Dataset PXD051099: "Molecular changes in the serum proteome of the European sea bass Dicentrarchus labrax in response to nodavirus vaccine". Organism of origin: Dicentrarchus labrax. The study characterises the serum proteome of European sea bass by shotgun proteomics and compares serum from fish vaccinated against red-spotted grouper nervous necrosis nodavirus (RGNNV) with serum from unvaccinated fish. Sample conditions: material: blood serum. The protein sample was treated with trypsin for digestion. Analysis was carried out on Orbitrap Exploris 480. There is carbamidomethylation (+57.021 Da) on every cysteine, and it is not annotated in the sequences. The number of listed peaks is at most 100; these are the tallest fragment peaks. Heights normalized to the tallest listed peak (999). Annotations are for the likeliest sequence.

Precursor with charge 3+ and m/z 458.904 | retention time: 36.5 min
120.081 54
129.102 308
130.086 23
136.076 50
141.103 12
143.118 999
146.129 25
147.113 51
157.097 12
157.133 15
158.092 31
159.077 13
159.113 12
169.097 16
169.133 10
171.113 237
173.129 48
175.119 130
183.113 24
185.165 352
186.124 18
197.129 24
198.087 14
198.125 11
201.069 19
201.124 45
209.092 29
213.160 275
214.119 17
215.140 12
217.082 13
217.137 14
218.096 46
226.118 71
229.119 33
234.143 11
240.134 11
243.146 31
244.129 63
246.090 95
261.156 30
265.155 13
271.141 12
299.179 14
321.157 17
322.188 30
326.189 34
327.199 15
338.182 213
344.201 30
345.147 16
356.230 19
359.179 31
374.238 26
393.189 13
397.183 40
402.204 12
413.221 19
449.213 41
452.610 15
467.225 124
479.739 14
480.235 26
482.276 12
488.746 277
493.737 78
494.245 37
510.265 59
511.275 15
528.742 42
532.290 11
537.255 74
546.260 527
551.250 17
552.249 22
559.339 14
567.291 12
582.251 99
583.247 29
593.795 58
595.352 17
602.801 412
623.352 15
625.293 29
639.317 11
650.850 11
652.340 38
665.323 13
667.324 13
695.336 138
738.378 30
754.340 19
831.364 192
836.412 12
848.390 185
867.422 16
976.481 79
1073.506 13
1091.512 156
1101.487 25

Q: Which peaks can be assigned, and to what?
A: 175.119 (y1); 338.182 (y2); 467.225 (y3); 582.251 (y4); 695.336 (y5); 848.390 (y6); 976.481 (y7); 488.746 (y7^2); 1091.512 (y8); 546.260 (y8^2); 602.801 (y9^2); 402.204 (y9^3); 652.340 (y10^2); 171.113 (b2); 158.092 (y1-17); 321.157 (y2-17); 449.213 (y3-18); 831.364 (y6-17); 479.739 (y7-18^2); 480.235 (y7-17^2); 1073.506 (y8-18); 537.255 (y8-18^2); 593.795 (y9-18^2); 510.265 (b9-18^2); 143.118 (a2); 185.165 (internal VI-28); 201.124 (internal ID-28); 213.160 (internal VI); 229.119 (internal ID); 244.129 (internal DK); 397.183 (internal DKH(ox)); 136.076 (imm Y)

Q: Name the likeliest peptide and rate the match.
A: AVIDKH(ox)IDEYR, probability 90%